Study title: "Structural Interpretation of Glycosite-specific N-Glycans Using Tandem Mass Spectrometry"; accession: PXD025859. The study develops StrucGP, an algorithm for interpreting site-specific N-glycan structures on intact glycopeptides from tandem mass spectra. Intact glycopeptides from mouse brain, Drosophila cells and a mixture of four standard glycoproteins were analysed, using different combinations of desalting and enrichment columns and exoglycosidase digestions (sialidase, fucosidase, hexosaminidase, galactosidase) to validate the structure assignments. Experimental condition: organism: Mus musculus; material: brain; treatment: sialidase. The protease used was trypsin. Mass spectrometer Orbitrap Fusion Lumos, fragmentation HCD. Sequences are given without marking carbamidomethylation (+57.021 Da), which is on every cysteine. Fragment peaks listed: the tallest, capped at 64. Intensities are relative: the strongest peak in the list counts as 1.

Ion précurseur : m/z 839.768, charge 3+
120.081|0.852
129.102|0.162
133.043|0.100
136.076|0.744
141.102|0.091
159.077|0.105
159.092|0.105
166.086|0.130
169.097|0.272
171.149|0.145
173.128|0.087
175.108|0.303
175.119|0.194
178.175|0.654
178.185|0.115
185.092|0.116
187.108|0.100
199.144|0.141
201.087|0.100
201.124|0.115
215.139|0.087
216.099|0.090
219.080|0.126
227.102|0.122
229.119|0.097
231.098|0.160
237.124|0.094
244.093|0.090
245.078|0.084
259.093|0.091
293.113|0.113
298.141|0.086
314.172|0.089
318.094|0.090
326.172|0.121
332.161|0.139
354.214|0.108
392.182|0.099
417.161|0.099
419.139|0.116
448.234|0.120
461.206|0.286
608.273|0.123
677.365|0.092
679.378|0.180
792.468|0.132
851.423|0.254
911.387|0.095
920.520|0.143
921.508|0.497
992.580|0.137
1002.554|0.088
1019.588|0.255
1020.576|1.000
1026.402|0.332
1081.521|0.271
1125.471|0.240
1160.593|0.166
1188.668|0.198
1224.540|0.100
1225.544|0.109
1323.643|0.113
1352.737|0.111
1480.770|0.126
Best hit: KGPAPLN(deam)LEVPAYEFTSDDVVVVG - 0.85; something unlisted - 0.15
Mods: deamidation on N7; Elemental formula: C115H177N25O38; Calculated mass: 2516.2686 Da; Intensity explained: 48%; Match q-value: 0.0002; From protein: Cytochrome b-c1 complex subunit Rieske, mitochondrial (Uqcrfs1, Q9CR68); Taxon: Mus musculus; Measured neutral mass: 2516.282 Da
Annotated peaks:
  120.08 immonium F
  136.08 immonium Y
  169.10 b2-NH3
  175.11 y2
  314.17 DVV internal
  318.09 SDD internal
  326.17 PLN(deam) internal
  332.16 PAY internal
  354.21 b4
  417.16 SDDV internal
  419.14 TSDD internal
  461.21 PAYE internal
  608.27 PAYEF internal
  679.38 b7
  792.47 b8
  921.51 b9
  992.58 a10
  1002.55 b10-H2O
  1020.58 b10
  1188.67 b12
  1480.77 b14